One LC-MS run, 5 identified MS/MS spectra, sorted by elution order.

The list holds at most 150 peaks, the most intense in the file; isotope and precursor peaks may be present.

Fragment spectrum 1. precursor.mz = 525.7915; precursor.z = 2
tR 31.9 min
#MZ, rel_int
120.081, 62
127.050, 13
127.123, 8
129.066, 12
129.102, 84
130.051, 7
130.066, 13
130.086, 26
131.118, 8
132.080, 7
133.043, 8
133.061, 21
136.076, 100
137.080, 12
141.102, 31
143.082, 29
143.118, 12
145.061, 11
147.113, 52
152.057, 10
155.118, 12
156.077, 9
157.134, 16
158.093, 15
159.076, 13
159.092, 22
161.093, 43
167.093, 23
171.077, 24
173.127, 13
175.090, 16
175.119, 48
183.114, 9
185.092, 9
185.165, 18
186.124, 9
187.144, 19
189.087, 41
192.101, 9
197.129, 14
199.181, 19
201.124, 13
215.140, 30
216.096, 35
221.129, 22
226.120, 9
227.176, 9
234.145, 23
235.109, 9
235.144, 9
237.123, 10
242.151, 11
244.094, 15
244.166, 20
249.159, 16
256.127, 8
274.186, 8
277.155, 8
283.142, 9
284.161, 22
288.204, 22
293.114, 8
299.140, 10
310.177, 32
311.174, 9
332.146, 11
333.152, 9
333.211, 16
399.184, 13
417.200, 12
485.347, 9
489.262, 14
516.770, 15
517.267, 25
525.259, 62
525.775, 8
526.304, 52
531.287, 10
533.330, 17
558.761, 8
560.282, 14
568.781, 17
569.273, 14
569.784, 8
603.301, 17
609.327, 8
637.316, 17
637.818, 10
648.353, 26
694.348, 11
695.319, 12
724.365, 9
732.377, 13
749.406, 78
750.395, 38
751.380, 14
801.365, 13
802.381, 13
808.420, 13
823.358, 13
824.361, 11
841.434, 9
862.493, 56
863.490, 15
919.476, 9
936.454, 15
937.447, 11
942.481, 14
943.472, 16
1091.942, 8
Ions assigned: 147.113 y1 +K; 234.145 y2 +S; 333.211 y3 +V; 533.330 y5 +SL; 648.353 y6 +D; 749.406 y7 +T; 862.493 y8 +L; 189.087 b2 +ST; 129.102 y1-H2O; 130.086 y1-NH3; 732.377 y7-NH3; 171.077 b2-H2O; 284.161 b3-H2O; 161.093 a2; 517.267 precursor-NH3++; 417.200 internal-LTDS; 863.490 y8 iso1
Potential peptides:
1) STLTDSLVSK: 0.95
Stretches of unproven order: S1-T2, S6-L7

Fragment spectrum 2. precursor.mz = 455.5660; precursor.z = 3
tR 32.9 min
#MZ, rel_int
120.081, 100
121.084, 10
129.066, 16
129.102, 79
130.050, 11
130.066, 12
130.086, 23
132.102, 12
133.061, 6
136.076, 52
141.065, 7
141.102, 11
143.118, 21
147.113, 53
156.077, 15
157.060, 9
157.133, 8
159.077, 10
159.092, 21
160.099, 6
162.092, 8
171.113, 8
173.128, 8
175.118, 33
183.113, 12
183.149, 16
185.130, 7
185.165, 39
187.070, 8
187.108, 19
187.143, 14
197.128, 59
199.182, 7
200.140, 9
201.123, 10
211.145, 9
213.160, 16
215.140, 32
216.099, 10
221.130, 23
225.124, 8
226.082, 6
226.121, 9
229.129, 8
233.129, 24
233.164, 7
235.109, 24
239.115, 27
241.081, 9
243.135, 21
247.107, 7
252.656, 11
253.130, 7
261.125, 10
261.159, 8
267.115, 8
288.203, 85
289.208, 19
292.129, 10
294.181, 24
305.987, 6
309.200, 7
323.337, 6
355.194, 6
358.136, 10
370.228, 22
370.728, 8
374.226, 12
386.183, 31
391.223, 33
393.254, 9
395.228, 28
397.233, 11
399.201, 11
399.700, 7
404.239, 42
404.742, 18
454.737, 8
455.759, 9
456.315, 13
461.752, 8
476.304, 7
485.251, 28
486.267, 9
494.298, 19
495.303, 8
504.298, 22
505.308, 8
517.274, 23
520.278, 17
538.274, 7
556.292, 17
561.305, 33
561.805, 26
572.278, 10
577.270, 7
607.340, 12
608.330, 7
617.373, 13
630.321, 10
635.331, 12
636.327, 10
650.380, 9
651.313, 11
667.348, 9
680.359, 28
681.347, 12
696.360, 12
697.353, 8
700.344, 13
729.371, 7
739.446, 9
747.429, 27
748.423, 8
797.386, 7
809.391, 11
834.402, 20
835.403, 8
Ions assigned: 147.113 y1 +K; 294.181 y2 +F; 395.228 y3 +T; 494.298 y4 +V; 680.359 y6 +GE; 239.115 b2 +TH; 386.183 b3 +F; 485.251 b4 +V; 556.292 b5 +A; 129.102 y1-H2O; 130.086 y1-NH3; 538.274 b5-H2O; 120.081 imm(F); 121.084 imm(F) iso1; 495.303 y4 iso1
Potential peptides:
1) THFVAEGEVTFK: 0.99
Stretches of unproven order: T1-H2, G7-E8

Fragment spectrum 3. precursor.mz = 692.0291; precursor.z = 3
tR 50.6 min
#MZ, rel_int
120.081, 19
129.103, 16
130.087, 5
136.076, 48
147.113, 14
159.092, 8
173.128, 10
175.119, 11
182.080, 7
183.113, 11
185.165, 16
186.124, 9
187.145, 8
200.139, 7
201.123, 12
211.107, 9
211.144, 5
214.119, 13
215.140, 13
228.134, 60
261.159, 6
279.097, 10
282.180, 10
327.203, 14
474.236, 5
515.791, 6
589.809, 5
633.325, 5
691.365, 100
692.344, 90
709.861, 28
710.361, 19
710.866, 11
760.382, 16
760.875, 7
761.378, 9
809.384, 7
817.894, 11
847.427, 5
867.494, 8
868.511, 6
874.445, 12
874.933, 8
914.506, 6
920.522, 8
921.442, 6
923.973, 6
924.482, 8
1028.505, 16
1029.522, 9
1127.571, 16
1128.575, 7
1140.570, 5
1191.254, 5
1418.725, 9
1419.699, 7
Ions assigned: 175.119 y1 +R; 1028.505 y8; 1127.571 y9 +V; 709.861 y12++ +PGH; 760.382 y13++ +T; 817.894 y14++ +D; 874.445 y15++ +I; 923.973 y16++ +V; 228.134 b2 +LN; 327.203 b3 +V; 809.384 y14-NH3++; 211.107 b2-NH3; 200.139 a2; 173.128 internal-TV-CO; 183.113 internal-TV-H2O; 186.124 internal-NV-CO; 201.123 internal-TV; 214.119 internal-NV; 120.081 imm(F); 136.076 imm(Y); 710.361 y12++ iso1; 710.866 y12++ iso2; 924.482 y16++ iso1; 1128.575 y9 iso1
Potential peptides:
1) LNVIDTPGHVDFTVEVYR: 0.90
Stretches of unproven order: L1-N2, P7-H9, D11-Y17

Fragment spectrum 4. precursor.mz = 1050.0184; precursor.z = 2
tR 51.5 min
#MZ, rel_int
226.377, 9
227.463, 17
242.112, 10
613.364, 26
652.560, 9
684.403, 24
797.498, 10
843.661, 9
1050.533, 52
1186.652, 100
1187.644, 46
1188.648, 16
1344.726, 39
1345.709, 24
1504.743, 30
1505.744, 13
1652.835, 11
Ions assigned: 613.364 y5; 684.403 y6 +A; 797.498 y7 +L; 1186.652 y10 +PEY; 1344.726 y12 +GT; 1504.743 y13 +C(cam); 242.112 b3-H2O; 1505.744 y13 iso1
Potential peptides:
1) GTTSTFC(cam)GTPEYLAPEVLR: 0.90
Stretches of unproven order: G1-F6, G8-T9, P10-Y12, P15-R19

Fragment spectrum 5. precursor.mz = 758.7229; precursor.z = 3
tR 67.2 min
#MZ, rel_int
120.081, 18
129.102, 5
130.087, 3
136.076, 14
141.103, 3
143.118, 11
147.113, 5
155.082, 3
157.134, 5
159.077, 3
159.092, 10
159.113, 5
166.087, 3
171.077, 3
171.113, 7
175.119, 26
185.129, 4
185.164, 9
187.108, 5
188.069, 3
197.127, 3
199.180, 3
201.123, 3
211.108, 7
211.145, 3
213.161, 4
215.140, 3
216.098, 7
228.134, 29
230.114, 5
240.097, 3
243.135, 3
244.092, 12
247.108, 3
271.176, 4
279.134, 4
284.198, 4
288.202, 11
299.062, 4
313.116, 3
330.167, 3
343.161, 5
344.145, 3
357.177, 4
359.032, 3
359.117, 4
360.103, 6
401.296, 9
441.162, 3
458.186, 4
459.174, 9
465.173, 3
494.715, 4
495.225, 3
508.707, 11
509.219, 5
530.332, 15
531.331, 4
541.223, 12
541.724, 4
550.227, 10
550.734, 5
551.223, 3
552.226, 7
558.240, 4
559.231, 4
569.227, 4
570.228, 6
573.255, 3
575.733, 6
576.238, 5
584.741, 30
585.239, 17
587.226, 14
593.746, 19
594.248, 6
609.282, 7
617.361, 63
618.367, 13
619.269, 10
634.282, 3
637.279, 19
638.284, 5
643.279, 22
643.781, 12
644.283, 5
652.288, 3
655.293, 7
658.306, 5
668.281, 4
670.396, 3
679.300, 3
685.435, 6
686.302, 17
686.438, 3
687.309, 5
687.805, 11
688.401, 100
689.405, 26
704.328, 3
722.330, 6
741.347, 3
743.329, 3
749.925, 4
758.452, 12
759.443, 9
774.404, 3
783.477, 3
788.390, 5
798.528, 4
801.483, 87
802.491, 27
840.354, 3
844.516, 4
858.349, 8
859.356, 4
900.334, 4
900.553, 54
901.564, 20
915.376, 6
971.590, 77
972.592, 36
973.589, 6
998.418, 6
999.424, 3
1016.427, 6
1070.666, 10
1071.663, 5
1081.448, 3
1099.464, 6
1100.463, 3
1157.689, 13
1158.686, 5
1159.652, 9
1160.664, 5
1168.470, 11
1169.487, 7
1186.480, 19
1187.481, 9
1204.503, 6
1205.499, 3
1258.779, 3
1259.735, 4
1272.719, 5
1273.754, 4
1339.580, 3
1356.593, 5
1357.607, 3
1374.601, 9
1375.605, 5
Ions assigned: 175.119 y1 +R; 288.202 y2 +L; 530.332 y4 +EL; 617.361 y5 +S; 688.401 y6 +A; 801.483 y7 +L; 900.553 y8 +V; 971.590 y9 +A; 1070.666 y10 +V; 1157.689 y11 +S; 228.134 b2 +VQ; 343.161 b3 +D; 458.186 b4 +D; 587.226 b5 +E; 686.302 b6 +V; 743.329 b7 +G; 858.349 b8 +D; 915.376 b9 +G; 1016.427 b10 +T; 1204.503 b12 +TS; 1374.601 b14 +VA; 271.176 y2-NH3; 670.396 y6-H2O; 783.477 y7-H2O; 211.108 b2-NH3; 441.162 b4-NH3; 569.227 b5-H2O; 668.281 b6-H2O; 998.418 b10-H2O; 1099.464 b11-H2O; 1186.480 b12-H2O; 1356.593 b14-H2O; 658.306 a6; 143.118 internal-VA-CO; 157.134 internal-LA-CO; 159.077 internal-GT; 159.113 internal-SV-CO; 171.113 internal-VA; 185.129 internal-LA; 185.164 internal-VL-CO; 187.108 internal-SV; 213.161 internal-VL; 215.140 internal-EL-CO; 216.098 internal-QD-CO; 243.135 internal-EL; 244.092 internal-QD; 284.198 internal-AVL; 330.167 internal-SEL; 344.145 internal-DEV; 359.117 internal-QDD; 360.103 internal-DDE; 459.174 internal-DDEV; 531.331 y4 iso1; 618.367 y5 iso1; 687.309 b6 iso1; 689.405 y6 iso1; 802.491 y7 iso1; 859.356 b8 iso1; 901.564 y8 iso1; 972.592 y9 iso1; 973.589 y9 iso2; 999.424 b10-H2O iso1; 1071.663 y10 iso1; 1100.463 b11-H2O iso1; 1158.686 y11 iso1; 1187.481 b12-H2O iso1; 1205.499 b12 iso1; 1357.607 b14-H2O iso1; 1375.605 b14 iso1
Potential peptides:
1) VQDDEVGDGTTSVAVLASELLR: 0.99
Stretches of unproven order: V1-Q2, E19-L20

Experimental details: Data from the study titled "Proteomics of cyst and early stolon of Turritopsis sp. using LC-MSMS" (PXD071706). Sample details: organism: Turritopsis sp; material: cyst; treatment: mechanical injury. enzyme=trypsin. Instrument = LTQ Orbitrap; fragmentation = HCD.